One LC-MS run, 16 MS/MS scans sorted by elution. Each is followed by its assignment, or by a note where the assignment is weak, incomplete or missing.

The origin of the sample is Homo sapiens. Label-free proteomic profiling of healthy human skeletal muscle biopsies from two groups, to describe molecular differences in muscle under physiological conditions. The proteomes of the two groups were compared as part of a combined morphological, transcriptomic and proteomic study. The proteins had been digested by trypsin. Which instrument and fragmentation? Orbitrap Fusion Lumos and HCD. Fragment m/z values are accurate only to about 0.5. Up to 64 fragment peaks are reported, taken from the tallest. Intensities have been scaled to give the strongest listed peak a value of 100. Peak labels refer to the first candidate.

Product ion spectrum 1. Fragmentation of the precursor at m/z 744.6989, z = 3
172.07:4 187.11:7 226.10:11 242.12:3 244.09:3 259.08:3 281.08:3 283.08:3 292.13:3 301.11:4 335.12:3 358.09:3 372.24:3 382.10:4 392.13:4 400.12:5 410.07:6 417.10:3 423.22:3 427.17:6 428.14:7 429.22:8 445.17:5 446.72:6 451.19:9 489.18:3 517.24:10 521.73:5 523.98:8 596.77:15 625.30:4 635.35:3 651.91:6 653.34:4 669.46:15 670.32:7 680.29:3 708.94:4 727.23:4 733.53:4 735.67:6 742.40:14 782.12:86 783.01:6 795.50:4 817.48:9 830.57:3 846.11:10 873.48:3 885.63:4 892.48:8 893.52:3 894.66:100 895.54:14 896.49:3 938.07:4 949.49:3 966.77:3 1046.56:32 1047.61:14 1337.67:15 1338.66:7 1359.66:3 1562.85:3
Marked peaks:
283.08,b3-H2O
301.11,b3
358.09,b4
372.24,y4
427.17,b5-H2O
428.14,b5-NH3
429.22,y5
445.17,b5
523.98,y12++
596.77,y21+++
625.30,y7
653.34,b8-NH3
669.46,y15++
733.53,y17++
782.12,y18++
817.48,y19++
846.11,y20++
892.48,y10
894.66,y21++
938.07,y22++
949.49,y11
1046.56,y12
1047.61,y12 iso1
1337.67,y15
1338.66,y15 iso1
1562.85,y18
Interpretation: GENGSPGAPGAPGHPGPP(ox)GPVGPAGK (confidence 70%)

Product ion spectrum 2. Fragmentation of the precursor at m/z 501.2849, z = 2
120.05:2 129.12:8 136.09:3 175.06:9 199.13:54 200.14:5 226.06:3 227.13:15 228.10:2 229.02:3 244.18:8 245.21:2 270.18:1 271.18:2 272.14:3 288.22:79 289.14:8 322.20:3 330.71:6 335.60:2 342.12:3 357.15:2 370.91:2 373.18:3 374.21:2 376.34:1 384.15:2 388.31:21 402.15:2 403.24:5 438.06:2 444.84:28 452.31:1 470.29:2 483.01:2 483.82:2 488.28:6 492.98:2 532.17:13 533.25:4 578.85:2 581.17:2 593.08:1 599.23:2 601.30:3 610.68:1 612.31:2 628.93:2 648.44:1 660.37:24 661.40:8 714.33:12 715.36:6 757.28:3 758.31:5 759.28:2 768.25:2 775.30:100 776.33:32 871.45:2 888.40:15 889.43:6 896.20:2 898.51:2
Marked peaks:
175.06,y1
199.13,a2
227.13,b2
271.18,y2-NH3
288.22,y2
330.71,y5++
342.12,b3
388.31,y6++
403.24,y3
444.84,y7++
470.29,b4
532.17,y4
533.25,y4 iso1
599.23,b5
660.37,y5
661.40,y5 iso1
714.33,b6
715.36,b6 iso1
757.28,y6-H2O
758.31,y6-NH3
759.28,y6-NH3 iso1
775.30,y6
776.33,y6 iso1
871.45,y7-NH3
888.40,y7
889.43,y7 iso1
Interpretation: IIDKEDLR (confidence 99%)

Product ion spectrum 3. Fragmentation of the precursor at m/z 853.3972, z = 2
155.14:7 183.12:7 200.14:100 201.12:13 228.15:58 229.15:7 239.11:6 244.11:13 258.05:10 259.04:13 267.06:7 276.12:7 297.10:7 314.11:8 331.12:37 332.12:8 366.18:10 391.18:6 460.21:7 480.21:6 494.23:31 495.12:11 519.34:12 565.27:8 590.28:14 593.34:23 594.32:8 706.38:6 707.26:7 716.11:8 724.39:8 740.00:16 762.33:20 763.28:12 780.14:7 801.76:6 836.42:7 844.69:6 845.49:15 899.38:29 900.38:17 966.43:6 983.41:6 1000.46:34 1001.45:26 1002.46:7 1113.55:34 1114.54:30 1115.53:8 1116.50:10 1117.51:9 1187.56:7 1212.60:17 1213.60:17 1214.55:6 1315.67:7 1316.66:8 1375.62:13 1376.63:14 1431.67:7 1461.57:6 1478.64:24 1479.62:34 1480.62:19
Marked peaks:
200.14,a2
228.15,b2
258.05,y2-H2O
259.04,y2-NH3
276.12,y2
314.11,b3-NH3
331.12,b3
391.18,y3
494.23,b4
495.12,b4 iso1
519.34,y4
565.27,a5
590.28,y5
593.34,b5
594.32,b5 iso1
706.38,b6
740.00,y13++
762.33,y7
763.28,y7 iso1
899.38,y8
900.38,y8 iso1
1000.46,y9
1113.55,y10
1114.54,y10 iso1
1116.50,b10
1117.51,b10 iso1
1187.56,b11
1212.60,y11
1315.67,b12
1375.62,y12
1461.57,y13-NH3
1478.64,y13
Interpretation: NICYVITHGDAKDQE (confidence 99%)

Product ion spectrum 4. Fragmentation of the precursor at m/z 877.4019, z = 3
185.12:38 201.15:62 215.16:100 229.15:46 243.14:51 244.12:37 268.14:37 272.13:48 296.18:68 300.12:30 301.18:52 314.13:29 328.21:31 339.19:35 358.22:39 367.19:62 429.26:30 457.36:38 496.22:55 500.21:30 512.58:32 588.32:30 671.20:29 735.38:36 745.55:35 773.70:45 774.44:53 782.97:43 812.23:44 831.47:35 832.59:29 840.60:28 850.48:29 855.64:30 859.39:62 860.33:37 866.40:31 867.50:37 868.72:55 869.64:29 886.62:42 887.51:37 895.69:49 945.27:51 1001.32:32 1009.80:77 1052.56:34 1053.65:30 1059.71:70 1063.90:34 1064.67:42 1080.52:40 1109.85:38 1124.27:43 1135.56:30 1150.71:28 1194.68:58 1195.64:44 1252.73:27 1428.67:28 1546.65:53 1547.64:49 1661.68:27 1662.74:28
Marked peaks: nothing assigned
Interpretation: unidentified

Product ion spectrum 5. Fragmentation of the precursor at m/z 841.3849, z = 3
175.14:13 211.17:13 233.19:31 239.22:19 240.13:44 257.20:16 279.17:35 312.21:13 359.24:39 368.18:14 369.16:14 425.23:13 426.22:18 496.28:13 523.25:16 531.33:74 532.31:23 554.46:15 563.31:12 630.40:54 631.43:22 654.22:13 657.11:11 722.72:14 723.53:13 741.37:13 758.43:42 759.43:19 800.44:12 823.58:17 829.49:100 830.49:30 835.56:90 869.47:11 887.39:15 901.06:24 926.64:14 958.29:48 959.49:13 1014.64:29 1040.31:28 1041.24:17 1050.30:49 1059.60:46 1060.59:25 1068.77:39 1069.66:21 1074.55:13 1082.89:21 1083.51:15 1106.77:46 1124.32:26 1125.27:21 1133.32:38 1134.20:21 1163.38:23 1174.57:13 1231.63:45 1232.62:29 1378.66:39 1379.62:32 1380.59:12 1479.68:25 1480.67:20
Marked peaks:
175.14,y1
239.22,b2-H2O
240.13,b2-NH3
257.20,b2
359.24,y3
368.18,b3-H2O
425.23,b4-H2O
426.22,b4-NH3
523.25,b5-NH3
531.33,y5
532.31,y5 iso1
630.40,y6
631.43,y6 iso1
654.22,b6-NH3
741.37,y7-NH3
758.43,y7
759.43,y7 iso1
829.49,y8
830.49,y8 iso1
887.39,b8-H2O
1040.31,y19++
1059.60,y10
1060.59,y10 iso1
1068.77,y20++
1133.32,y21++
1174.57,y11
1231.63,y12
1232.62,y12 iso1
1378.66,y13
1379.62,y13 iso1
1479.68,y14
1480.67,y14 iso1
Interpretation: QQEGPMFSHTFGDTEAQVGDALR as its M+1 isotope (confidence 90%)

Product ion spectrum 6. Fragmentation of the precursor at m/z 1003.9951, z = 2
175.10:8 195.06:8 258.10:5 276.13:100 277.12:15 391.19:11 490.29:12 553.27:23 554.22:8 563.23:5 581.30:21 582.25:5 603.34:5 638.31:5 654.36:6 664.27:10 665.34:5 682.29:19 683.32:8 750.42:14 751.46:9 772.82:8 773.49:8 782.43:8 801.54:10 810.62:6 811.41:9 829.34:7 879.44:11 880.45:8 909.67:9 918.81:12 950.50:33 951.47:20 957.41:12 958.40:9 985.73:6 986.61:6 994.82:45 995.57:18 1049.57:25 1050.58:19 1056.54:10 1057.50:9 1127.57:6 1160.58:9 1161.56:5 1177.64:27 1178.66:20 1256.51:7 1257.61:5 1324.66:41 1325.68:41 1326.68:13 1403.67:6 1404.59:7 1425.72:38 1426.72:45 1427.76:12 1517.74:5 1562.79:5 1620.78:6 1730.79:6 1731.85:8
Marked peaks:
175.10,y1
258.10,b3
276.13,y2
391.19,y3
490.29,y4
553.27,a6
563.23,b6-H2O
581.30,b6
582.25,b6 iso1
603.34,y5
654.36,a7
664.27,b7-H2O
682.29,b7
683.32,b7 iso1
750.42,y6
773.49,y13-H2O++
782.43,y13++
801.54,a8
811.41,b8-H2O
829.34,b8
879.44,y7
880.45,y7 iso1
918.81,y16++
950.50,y8
951.47,y8 iso1
994.82,prec-H2O++
1049.57,y9
1050.58,y9 iso1
1057.50,b10
1160.58,y10-H2O
1257.61,b12
1325.68,y11
1326.68,y11 iso1
1404.59,b13
1426.72,y12
1427.76,y12 iso1
1517.74,b14
1620.78,y14
Interpretation: GLSEGHTFQ(deam)VAEFIVDTR (confidence 80%)

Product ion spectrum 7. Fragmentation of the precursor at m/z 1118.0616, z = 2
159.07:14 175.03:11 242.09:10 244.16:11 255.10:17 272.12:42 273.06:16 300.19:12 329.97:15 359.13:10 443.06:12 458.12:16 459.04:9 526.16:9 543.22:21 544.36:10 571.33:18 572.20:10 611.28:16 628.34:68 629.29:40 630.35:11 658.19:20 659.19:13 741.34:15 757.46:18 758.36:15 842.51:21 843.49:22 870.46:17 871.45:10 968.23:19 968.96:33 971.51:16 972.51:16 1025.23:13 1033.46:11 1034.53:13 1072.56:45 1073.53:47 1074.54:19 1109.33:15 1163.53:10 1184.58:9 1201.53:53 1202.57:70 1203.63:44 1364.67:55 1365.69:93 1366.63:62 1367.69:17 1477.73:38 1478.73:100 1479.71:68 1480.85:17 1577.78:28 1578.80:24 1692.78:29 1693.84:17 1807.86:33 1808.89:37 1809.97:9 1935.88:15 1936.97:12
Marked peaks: nothing assigned
Interpretation: no confident match

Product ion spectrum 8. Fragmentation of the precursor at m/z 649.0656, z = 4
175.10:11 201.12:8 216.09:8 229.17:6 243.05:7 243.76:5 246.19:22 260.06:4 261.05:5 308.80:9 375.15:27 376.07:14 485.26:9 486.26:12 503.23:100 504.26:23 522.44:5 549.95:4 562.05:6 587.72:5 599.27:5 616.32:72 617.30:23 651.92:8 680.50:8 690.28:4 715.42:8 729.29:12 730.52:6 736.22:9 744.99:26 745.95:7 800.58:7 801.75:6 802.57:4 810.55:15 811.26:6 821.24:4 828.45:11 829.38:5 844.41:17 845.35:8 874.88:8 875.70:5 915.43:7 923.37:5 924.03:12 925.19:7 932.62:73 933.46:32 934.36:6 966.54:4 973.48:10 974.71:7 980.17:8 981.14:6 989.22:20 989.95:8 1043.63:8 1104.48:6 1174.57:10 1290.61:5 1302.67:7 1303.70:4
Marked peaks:
175.10,y1
246.19,y2
308.80,y5++
375.15,y3
485.26,y4-H2O
486.26,y4-NH3
503.23,y4
504.26,y4 iso1
522.44,b9++
599.27,y5-NH3
616.32,y5
617.30,y5 iso1
651.92,b11++
680.50,b12++
715.42,b6
729.29,y6
744.99,b13++
810.55,b14++
828.45,b7
829.38,b7 iso1
844.41,y7
845.35,y7 iso1
874.88,b15++
915.43,b8
923.37,b16-H2O++
932.62,b16++
973.48,y8
980.17,b17-H2O++
989.22,b17++
1043.63,b9
1104.48,y9
1174.57,b10
1290.61,y11
1302.67,b11
1303.70,b11 iso1
Interpretation: KKLETDISQMQGEMEDILQEAR as its M+1 isotope (confidence 85%)

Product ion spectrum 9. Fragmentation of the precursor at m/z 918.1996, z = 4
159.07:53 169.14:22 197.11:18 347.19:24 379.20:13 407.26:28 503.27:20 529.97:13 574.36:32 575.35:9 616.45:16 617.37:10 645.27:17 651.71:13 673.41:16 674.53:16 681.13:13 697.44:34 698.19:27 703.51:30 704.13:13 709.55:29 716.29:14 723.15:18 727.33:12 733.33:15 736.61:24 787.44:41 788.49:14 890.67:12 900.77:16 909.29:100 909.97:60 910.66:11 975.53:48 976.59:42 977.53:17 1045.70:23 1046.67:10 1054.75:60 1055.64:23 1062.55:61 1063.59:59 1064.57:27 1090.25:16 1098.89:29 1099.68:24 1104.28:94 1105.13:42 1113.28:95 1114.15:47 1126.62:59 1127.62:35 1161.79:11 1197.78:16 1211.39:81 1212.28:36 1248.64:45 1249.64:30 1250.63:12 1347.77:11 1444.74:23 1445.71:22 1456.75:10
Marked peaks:
159.07,imm(W)
347.19,y3
379.20,a4
407.26,b4
503.27,y5
529.97,b10++
574.36,y6
575.35,y6 iso1
673.41,y7
709.55,b20+++
723.15,y14++
787.44,y8
788.49,y8 iso1
890.67,b16++
909.97,b17-H2O++
975.53,y10
1062.55,y11
1113.28,b21++
1161.79,b22++
1211.39,b23++
1248.64,y12
1249.64,y12 iso1
1347.77,y13 or b25++
1444.74,y14
1445.71,y14 iso1
1456.75,b13
Interpretation: LGVHPLSC(cam)HGWVLGEHGDSSVPVWSGMNVAGVSLK as its M+1 isotope (confidence 55%)

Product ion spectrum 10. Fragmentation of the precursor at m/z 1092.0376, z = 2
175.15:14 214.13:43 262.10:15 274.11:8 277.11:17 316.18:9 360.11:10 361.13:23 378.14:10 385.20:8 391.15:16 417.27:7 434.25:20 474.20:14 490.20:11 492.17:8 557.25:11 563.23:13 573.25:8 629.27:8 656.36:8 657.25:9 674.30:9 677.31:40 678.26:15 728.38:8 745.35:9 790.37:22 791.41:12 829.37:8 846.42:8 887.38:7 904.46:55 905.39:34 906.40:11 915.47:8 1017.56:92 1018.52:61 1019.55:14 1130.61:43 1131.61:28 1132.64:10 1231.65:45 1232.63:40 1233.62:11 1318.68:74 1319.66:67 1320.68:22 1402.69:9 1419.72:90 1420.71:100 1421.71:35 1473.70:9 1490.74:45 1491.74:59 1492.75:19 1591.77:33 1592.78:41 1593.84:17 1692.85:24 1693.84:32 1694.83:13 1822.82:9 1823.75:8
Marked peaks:
175.15,y1
214.13,b2
274.11,y2
361.13,b3
417.27,y3-NH3
434.25,y3
490.20,b4
557.25,y9-H2O++
563.23,y4
573.25,b5-H2O
674.30,b6-H2O
677.31,y5
678.26,y5 iso1
745.35,b7-H2O
790.37,y6
791.41,y6 iso1
846.42,b8-H2O
887.38,y7-H2O
1018.52,y8
1019.55,y8 iso1
1131.61,y9
1132.64,y9 iso1
1232.63,y10
1233.62,y10 iso1
1319.66,y11
1320.68,y11 iso1
1402.69,y12-H2O
1420.71,y12
1421.71,y12 iso1
1473.70,y13-H2O
1491.74,y13
1492.75,y13 iso1
1592.78,y14
1593.84,y14 iso1
1693.84,y15
1694.83,y15 iso1
1822.82,y16
1823.75,y16 iso1
Interpretation: VNFETTATSTILN(deam)INEC(cam)VR (confidence 45%) / VNFETTATSTILNIN(deam)EC(cam)VR (confidence 15%) / VNFETTATSTILNINEC(cam)VR as its M+1 isotope (confidence 15%)

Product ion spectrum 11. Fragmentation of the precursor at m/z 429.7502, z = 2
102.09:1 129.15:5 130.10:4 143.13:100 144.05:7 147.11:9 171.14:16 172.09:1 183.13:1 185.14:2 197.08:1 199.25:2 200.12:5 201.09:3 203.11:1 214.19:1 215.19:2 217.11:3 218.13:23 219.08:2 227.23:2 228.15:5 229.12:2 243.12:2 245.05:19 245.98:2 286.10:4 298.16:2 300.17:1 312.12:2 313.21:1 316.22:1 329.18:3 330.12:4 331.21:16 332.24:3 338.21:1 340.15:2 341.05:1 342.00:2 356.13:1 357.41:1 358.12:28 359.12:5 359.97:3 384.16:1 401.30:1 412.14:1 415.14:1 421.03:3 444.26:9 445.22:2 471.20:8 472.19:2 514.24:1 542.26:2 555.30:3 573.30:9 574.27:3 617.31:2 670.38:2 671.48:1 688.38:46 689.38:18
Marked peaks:
129.15,y1-H2O
143.13,a2
147.11,y1
171.14,b2
200.12,y2-H2O
218.13,y2
286.10,b3
331.21,y3
444.26,y4
445.22,y4 iso1
555.30,y5-H2O
573.30,y5
574.27,y5 iso1
688.38,y6
689.38,y6 iso1
Interpretation: GLDEIIAK (confidence 99%)

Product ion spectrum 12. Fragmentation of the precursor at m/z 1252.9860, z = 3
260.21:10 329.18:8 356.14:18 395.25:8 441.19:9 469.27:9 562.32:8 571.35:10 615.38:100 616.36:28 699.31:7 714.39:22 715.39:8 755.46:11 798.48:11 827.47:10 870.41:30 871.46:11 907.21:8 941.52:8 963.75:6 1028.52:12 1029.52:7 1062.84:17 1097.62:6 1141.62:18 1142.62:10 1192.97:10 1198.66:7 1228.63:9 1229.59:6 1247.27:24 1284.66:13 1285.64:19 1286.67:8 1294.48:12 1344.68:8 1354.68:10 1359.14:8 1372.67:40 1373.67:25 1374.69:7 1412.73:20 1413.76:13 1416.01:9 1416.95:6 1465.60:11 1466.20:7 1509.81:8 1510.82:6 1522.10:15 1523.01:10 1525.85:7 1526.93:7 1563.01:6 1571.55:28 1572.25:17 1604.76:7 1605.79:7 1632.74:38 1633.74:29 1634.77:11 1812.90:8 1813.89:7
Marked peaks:
260.21,y2
329.18,b3
441.19,b4-NH3
571.35,b5 or b11++
615.38,y5
616.36,y5 iso1
714.39,y6
715.39,y6 iso1
755.46,b7
827.47,y7
870.41,b8
871.46,b8 iso1
941.52,b9
1028.52,b10
1029.52,b10 iso1
1062.84,y18++ or y29+++
1141.62,b11
1142.62,b11 iso1
1192.97,y20++
1228.63,b12
1229.59,b12 iso1
1284.66,y11
1285.64,b13
1286.67,b13 iso1
1294.48,b24++
1344.68,a14
1354.68,b14-H2O
1359.14,b25++
1372.67,b14
1373.67,b14 iso1
1412.73,y12
1413.76,y12 iso1
1416.01,b26++
1465.60,b27++
1522.10,b28++
1525.85,y13
1526.93,y13 iso1
1571.55,b29++
1604.76,a16
1632.74,b16
1633.74,b16 iso1
Interpretation: RGDEIALDASISGSPYPTITWIKDENVIVPEEIK as its M+1 isotope (confidence 95%)

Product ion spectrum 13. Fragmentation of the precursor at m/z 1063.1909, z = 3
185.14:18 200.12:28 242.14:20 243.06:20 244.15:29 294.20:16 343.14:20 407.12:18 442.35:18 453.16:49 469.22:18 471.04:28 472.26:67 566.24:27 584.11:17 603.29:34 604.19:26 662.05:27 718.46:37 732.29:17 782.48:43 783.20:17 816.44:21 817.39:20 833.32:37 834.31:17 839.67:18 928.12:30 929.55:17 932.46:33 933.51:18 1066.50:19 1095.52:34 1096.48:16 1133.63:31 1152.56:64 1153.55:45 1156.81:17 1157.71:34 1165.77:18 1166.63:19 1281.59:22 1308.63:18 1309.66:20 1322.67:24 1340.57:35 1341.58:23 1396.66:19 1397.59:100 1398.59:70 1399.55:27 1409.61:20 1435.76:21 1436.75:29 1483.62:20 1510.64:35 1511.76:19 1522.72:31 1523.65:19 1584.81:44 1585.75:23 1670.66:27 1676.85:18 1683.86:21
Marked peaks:
185.14,b2
343.14,b4
472.26,y4 or b5
603.29,y5
662.05,b14++
718.46,b15++
732.29,y6
782.48,b16++
816.44,y7-NH3
833.32,y7
834.31,y7 iso1
932.46,y8
933.51,y8 iso1
1095.52,y9
1096.48,y9 iso1
1152.56,y10
1153.55,y10 iso1
1322.67,b14 or y25++
1340.57,y12
1341.58,y12 iso1
1397.59,y13
1398.59,y13 iso1
1435.76,b15
1510.64,y14
1511.76,y14 iso1
1676.85,b17
Interpretation: LAASEAATAISHQAIQILGGMGYVTEMPAER as its M+1 isotope (confidence 55%) / LAASEAATAISHQAIQ(deam)ILGGMGYVTEMPAER (confidence 20%)

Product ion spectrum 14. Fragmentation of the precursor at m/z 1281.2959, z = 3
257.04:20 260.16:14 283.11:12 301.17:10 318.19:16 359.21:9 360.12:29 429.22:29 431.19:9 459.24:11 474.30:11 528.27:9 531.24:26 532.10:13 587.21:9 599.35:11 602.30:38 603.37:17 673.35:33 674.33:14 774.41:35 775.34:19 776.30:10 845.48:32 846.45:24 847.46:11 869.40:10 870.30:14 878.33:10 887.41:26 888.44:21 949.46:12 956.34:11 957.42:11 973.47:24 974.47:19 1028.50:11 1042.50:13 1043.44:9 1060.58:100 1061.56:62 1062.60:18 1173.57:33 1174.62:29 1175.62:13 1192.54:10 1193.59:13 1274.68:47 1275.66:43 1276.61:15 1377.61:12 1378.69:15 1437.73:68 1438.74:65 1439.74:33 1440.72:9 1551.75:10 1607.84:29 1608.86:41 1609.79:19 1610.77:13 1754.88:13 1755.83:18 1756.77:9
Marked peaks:
260.16,y2
283.11,b3-H2O
301.17,b3
359.21,y3
429.22,b4
474.30,y4
531.24,y5
587.21,y12++
602.30,y6
603.37,y6 iso1
673.35,y7 or b6
774.41,y8
775.34,y8 iso1
845.48,y9
869.40,b8-H2O
870.30,b8-NH3
887.41,b8
957.42,b9-NH3
973.47,y10
1028.50,b10-NH3
1042.50,y11-H2O
1043.44,y11-H2O iso1
1060.58,y11
1061.56,y11 iso1
1173.57,y12
1174.62,y12 iso1
1192.54,b11
1193.59,b23-H2O++
1274.68,y13
1275.66,y13 iso1
1377.61,b13
1437.73,y14
1438.74,y14 iso1
1607.84,y16
1754.88,y17
Interpretation: ATQQPFDVSAFNASYSDSGLFGIYTISQATAAGDVIK as its M+1 isotope (confidence 90%)

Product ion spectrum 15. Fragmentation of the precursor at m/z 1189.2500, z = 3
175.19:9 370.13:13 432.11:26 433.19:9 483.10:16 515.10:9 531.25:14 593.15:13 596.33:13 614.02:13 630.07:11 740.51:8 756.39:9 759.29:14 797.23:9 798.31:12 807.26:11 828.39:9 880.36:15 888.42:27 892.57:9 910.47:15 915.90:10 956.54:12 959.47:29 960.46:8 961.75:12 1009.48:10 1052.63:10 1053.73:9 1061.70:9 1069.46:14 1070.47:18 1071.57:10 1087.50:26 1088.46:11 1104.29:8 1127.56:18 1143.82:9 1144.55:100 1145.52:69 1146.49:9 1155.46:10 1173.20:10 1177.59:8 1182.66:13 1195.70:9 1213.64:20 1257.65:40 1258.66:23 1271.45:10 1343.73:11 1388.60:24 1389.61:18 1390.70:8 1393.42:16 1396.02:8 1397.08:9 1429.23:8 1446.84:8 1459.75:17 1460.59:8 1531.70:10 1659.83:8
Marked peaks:
175.19,y1
370.13,b5-H2O
432.11,y3
433.19,y3 iso1
531.25,y4
596.33,b7-H2O
759.29,y6
888.42,y7
959.47,y8
960.46,y8 iso1
1069.46,y9-H2O
1070.47,y9-NH3
1071.57,y9-NH3 iso1
1087.50,y9
1088.46,y9 iso1
1127.56,y10-NH3
1144.55,y10
1145.52,y10 iso1
1195.70,b13-H2O
1213.64,b13
1257.65,y11
1258.66,y11 iso1
1388.60,y12
1389.61,y12 iso1
1459.75,y13
1460.59,y13 iso1
1659.83,y15
Interpretation: ASGATILSTLANLEGEETFEAAMLGQAEEVVQER as its M+1 isotope (confidence 85%)

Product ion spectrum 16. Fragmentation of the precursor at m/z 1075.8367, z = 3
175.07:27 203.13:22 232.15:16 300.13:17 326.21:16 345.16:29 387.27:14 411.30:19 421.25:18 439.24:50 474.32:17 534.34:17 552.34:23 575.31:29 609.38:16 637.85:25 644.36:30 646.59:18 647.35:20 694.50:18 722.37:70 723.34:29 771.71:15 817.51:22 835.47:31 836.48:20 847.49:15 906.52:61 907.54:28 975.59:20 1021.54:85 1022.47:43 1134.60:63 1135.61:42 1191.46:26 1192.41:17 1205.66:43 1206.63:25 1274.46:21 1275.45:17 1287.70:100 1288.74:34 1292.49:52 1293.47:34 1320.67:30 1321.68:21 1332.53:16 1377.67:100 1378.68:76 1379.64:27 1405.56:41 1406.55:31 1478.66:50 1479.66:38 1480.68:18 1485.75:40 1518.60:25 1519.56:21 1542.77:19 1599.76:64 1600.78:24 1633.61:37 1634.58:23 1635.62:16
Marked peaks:
175.07,y1
203.13,b2
232.15,y2
345.16,y3
474.32,y4
575.31,y5
722.37,y6
723.34,y6 iso1
817.51,b15++
835.47,y7
836.48,y7 iso1
906.52,y8
907.54,y8 iso1
1021.54,y9
1022.47,y9 iso1
1134.60,y10
1135.61,y10 iso1
1191.46,b11
1192.41,b11 iso1
1205.66,y11
1206.63,y11 iso1
1274.46,b12-H2O
1292.49,b12
1293.47,b12 iso1
1320.67,y12
1321.68,y12 iso1
1377.67,y13
1378.68,y13 iso1
1405.56,b13
1406.55,b13 iso1
1478.66,y14
1479.66,y14 iso1
1518.60,b14
1519.56,b14 iso1
1633.61,b15
1634.58,b15 iso1
Interpretation: AMVSDDRGEDDTILDLTGDALDAIFTELGR as its M+1 isotope (confidence 65%) / AMVSDDR(cit)GEDDTILDLTGDALDAIFTELGR (confidence 15%)